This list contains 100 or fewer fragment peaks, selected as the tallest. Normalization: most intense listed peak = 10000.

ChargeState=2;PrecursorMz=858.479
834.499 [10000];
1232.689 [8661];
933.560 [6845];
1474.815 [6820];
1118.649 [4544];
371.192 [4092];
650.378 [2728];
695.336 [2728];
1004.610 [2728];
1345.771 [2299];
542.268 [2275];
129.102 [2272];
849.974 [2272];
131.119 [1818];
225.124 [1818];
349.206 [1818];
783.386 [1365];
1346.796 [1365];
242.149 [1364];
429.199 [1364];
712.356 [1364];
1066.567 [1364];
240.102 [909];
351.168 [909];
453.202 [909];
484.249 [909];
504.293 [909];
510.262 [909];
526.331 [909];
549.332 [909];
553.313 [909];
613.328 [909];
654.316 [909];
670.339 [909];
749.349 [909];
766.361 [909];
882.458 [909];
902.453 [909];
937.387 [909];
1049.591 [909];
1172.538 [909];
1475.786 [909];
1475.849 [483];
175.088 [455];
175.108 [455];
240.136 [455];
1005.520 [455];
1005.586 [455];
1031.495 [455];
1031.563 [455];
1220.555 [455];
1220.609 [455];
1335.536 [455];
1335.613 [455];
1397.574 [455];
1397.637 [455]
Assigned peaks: 349.206 = y3 +TTK; 650.378 = y6 +STL; 834.499 = y8 +AI; 933.560 = y9 +V; 1004.610 = y10 +A; 1118.649 = y11 +N; 1232.689 = y12 +N; 1345.771 = y13 +L; 1474.815 = y14 +E; 242.149 = b2 +LQ; 371.192 = b3 +E; 712.356 = b6 +LNN; 783.386 = b7 +A; 882.458 = b8 +V; 129.102 = y1-H2O; 225.124 = b2-NH3; 695.336 = b6-NH3; 766.361 = b7-NH3; 849.974 = precursor-NH3++
Top candidate: LQELNNAVAISTLTTK
Assignment confidence: very high
Not ruled out: nothing close
PTMs: none; Chemical formula: C74H130N20O26; Matched intensity: 68%; Bond coverage: 9 of 15; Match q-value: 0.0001; From protein: E1 ubiquitin-activating enzyme (CEY00_Acc25796, A0A2R6PPP0); Location: 277-292; Order not fixed by the main ion series: L1-Q2, A9-I10, S11-L13, T14-K16

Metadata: The sample was obtained from Actinidia chinensis. Sample conditions: material: extracellular vesicles from pollen; treatment: germinated pollen; medium: germination medium (10% sucrose, boric acid, calcium nitrate). The enzyme used for digestion was trypsin. The experiment used TripleTOF 6600 as its mass spectrometer.